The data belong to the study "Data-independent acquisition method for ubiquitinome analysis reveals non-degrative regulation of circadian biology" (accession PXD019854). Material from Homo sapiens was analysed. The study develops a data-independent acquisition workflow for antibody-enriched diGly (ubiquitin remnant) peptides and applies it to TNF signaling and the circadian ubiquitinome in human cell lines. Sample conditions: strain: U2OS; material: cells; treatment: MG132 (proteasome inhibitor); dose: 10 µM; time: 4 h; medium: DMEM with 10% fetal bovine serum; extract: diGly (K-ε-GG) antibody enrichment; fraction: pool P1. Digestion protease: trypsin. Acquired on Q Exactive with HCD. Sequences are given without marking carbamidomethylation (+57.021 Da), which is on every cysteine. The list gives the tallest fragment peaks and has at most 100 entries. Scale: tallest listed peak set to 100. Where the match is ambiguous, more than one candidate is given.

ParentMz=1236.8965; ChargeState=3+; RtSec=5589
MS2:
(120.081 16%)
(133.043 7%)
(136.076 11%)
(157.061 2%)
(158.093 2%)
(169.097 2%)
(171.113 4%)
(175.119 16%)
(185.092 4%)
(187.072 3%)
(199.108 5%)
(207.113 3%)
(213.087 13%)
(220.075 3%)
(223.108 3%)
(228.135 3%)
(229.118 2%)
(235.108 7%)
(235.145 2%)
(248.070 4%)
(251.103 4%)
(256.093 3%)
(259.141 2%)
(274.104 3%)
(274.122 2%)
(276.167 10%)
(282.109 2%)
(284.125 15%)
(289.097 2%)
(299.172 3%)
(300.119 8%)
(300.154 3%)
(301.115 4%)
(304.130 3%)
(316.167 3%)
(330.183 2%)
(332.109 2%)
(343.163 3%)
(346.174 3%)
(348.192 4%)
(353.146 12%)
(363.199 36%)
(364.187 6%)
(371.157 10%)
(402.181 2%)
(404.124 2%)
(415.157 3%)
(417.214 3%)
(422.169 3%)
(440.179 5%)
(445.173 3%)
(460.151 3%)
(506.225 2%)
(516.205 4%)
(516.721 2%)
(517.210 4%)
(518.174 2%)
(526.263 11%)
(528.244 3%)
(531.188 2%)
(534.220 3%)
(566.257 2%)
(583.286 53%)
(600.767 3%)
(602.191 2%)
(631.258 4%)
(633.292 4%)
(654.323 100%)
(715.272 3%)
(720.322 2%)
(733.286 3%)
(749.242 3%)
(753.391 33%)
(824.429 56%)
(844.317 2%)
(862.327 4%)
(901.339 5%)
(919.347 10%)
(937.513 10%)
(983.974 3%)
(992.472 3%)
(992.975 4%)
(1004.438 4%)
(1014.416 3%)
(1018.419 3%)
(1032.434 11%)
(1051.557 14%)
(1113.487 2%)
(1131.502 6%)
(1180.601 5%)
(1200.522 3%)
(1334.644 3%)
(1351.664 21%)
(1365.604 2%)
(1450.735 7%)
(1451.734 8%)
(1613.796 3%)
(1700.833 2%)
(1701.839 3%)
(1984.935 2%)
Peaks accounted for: 175.12 y1 +R, 276.17 y2 +T, 363.20 y3 +S, 526.26 y4 +Y, 583.29 y5 +G, 654.32 y6 +A, 753.39 y7 +V, 824.43 y8 +A, 937.51 y9 +I, 1051.56 y10 +N, 1180.60 y11 +E, 1351.66 y13 +NG, 1450.74 y14 +V, 1613.80 y15 +Y, 1700.83 y16 +S, 992.47 y19^2 +PDA, 171.11 b2 +IG, 300.15 b3 +E, 631.26 b6 +SED, 862.33 b8 +CA, 919.35 b9 +G, 1032.43 b10 +I, 1131.50 b11 +V, 1365.60 b13 +SF, 158.09 y1-NH3, 259.14 y2-NH3, 346.17 y3-NH3, 566.26 y5-NH3, 1334.64 y13-NH3, 844.32 b8-H2O, 901.34 b9-H2O, 1014.42 b10-H2O, 1113.49 b11-H2O, 1200.52 b12-H2O, 1004.44 a10, 185.09 int. SP, 187.07 int. GE, 207.11 int. SF-CO, 213.09 int. PD, 220.08 int. CS-CO, 223.11 int. SY-CO, 228.14 int. NI, 235.11 int. SF, 248.07 int. CS, 251.10 int. SY, 256.09 int. GES-H2O, 274.10 int. GES, 274.12 int. LC, 282.11 int. SPD-H2O, 284.13 int. PDA, 289.10 int. CAG, 299.17 int. NIA, 300.12 int. SPD, 301.12 int. NGE, 330.18 int. SFL-H2O, 332.11 int. SED, 348.19 int. SFL, 371.16 int. SPDA, 402.18 int. CAGI, 404.12 int. DCAG, 415.16 int. NGEN, 460.15 int. CSPD, 534.22 int. PDASY, 633.29 int. PDASYV, 120.08 Imm-F, 133.04 Imm-C(cam), 136.08 Imm-Y, 992.98 y19^2 13C, 1451.73 y14 13C, 1701.84 y16 13C
Putative IDs: {"IGESEDCAGIVSFLCSPDASYVNGENIAVAGYSTR": "almost certain, 99%"}
Chemical formula: C157H242N42O58S2
Error: -1.2 ppm
Protein: Dehydrogenase/reductase SDR family member 2, mitochondrial (DHRS2, Q13268)
Location: 245-279
Precursor neutral mass: 3707.668 Da
Order not shown by the fragments: I1-G2, S4-D6, C7-A8, S12-F13, L14-S16, P17-A19, N23-G24